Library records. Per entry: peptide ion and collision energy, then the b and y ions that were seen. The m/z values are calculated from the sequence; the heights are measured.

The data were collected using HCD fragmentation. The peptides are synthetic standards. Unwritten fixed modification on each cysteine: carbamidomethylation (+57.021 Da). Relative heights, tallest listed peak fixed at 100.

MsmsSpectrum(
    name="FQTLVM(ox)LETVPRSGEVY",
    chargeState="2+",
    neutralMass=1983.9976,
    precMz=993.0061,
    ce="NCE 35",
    ms2={182.081: (5, "y1"), 276.134: (79, "b2"), 281.150: (3, "y2"), 377.182: (45, "b3"), 490.266: (9, "b4"), 589.334: (4, "b5"), 710.347: (4, "y6"), 716.387: (1, "b12++"), 736.370: (3, "b6"), 748.377: (1, "y13++"), 807.400: (100, "y7"), 906.468: (22, "y8"), 1007.516: (49, "y9"), 1136.558: (47, "y10"), 1249.642: (43, "y11"), 1396.678: (23, "y12"), 1431.766: (35, "b12"), 1495.746: (11, "y13"), 1608.830: (3, "y14"), 1709.878: (4, "y15")}
)

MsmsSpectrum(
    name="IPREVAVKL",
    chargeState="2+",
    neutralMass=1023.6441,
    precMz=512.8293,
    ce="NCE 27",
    ms2={132.102: (4, "y1"), 260.197: (25, "y2"), 333.700: (2, "b6++"), 359.265: (2, "y3"), 367.245: (1, "b3"), 447.282: (10, "b8++"), 456.287: (25, "y8++"), 496.288: (1, "b4"), 595.356: (4, "b5"), 666.393: (22, "b6"), 765.462: (100, "b7"), 893.557: (4, "b8"), 911.567: (4, "y8")}
)

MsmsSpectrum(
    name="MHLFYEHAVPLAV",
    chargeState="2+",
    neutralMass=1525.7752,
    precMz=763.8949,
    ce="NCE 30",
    ms2={118.086: (7, "y1"), 189.123: (17, "y2"), 269.107: (87, "b2"), 302.207: (6, "y3"), 382.191: (44, "b3"), 399.260: (100, "y4"), 479.716: (39, "b7++"), 498.329: (5, "y5"), 515.234: (76, "b8++"), 529.259: (9, "b4"), 564.768: (68, "b9++"), 613.295: (19, "b10++"), 669.837: (17, "b11++"), 692.323: (6, "b5"), 698.375: (3, "y12++"), 705.355: (11, "b12++"), 821.365: (18, "b6"), 958.424: (15, "b7"), 1029.461: (54, "b8"), 1128.530: (89, "b9"), 1145.599: (6, "y10"), 1258.683: (10, "y11"), 1338.666: (3, "b11")}
)

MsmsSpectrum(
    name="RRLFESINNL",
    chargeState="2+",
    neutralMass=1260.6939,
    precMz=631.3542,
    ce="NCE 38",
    ms2={132.102: (13, "y1"), 246.145: (18, "y2"), 313.210: (9, "b2"), 351.706: (78, "b5++"), 395.222: (82, "b6++"), 451.764: (22, "b7++"), 473.272: (8, "y4"), 508.785: (100, "b8++"), 565.807: (38, "b9++"), 573.362: (8, "b4"), 702.405: (16, "b5"), 789.437: (14, "b6"), 902.521: (9, "b7"), 1016.564: (27, "b8")}
)

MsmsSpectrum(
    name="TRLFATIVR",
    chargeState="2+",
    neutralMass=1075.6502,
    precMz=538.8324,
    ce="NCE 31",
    ms2={175.119: (100, "y1"), 258.156: (25, "b2"), 274.187: (4, "y2"), 371.240: (7, "b3"), 387.271: (6, "y3"), 488.319: (25, "y4"), 559.356: (27, "y5"), 690.393: (24, "b6"), 706.425: (44, "y6"), 803.477: (52, "b7"), 819.509: (70, "y7"), 902.546: (56, "b8")}
)

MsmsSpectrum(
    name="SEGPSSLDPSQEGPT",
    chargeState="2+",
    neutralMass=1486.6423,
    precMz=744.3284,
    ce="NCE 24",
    ms2={217.082: (3, "b2"), 217.118: (85, "y2"), 274.103: (4, "b3"), 274.140: (37, "y3"), 371.156: (2, "b4"), 403.182: (16, "y4"), 458.188: (7, "b5"), 531.241: (8, "y5"), 545.220: (7, "b6"), 618.273: (6, "y6"), 658.304: (17, "b7"), 715.326: (100, "y7"), 773.331: (66, "b8"), 830.353: (29, "y8"), 870.384: (2, "b9"), 943.437: (4, "y9"), 957.416: (5, "b10"), 1030.469: (3, "y10"), 1085.475: (11, "b11"), 1214.517: (19, "b12"), 1271.539: (25, "b13")}
)

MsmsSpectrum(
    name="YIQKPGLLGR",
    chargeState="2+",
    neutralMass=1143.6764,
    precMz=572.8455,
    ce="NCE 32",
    ms2={175.119: (4, "y1"), 232.140: (2, "y2"), 277.155: (12, "b2"), 306.695: (3, "y6++"), 345.224: (2, "y3"), 370.742: (4, "y7++"), 405.213: (9, "b3"), 434.772: (6, "y8++"), 491.314: (5, "y9++"), 515.330: (4, "y5"), 612.383: (100, "y6"), 740.478: (20, "y7"), 868.536: (23, "y8")}
)

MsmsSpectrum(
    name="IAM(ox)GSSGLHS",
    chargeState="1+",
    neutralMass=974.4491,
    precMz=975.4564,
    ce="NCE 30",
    ms2={243.109: (100, "y2"), 356.193: (13, "y3"), 413.214: (37, "y4"), 500.246: (24, "y5"), 587.278: (13, "y6"), 620.271: (12, "b7"), 644.300: (38, "y7"), 733.355: (25, "b8"), 791.335: (22, "y8"), 862.372: (12, "y9"), 870.414: (52, "b9")}
)

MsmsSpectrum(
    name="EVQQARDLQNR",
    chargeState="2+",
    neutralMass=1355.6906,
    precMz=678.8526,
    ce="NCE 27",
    ms2={175.119: (28, "y1"), 229.118: (3, "b2"), 289.162: (8, "y2"), 357.177: (6, "b3"), 417.220: (8, "y3"), 436.738: (3, "y7++"), 500.768: (6, "y8++"), 530.305: (100, "y4"), 556.273: (17, "b5"), 564.797: (6, "y9++"), 614.331: (67, "y10++"), 645.331: (14, "y5"), 712.374: (11, "b6"), 827.401: (86, "b7"), 940.485: (8, "b8"), 1068.543: (11, "b9"), 1182.586: (19, "b10")}
)

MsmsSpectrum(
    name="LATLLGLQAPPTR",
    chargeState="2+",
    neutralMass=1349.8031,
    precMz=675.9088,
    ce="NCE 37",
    ms2={175.119: (10, "y1"), 185.128: (22, "b2"), 286.176: (36, "b3"), 373.219: (6, "y3"), 399.260: (9, "b4"), 470.272: (67, "y4"), 541.309: (32, "y5"), 569.366: (2, "b6"), 669.368: (27, "y6"), 782.452: (17, "y7"), 839.473: (100, "y8"), 952.557: (43, "y9"), 1065.641: (9, "y10"), 1166.689: (7, "y11"), 1237.726: (2, "y12")}
)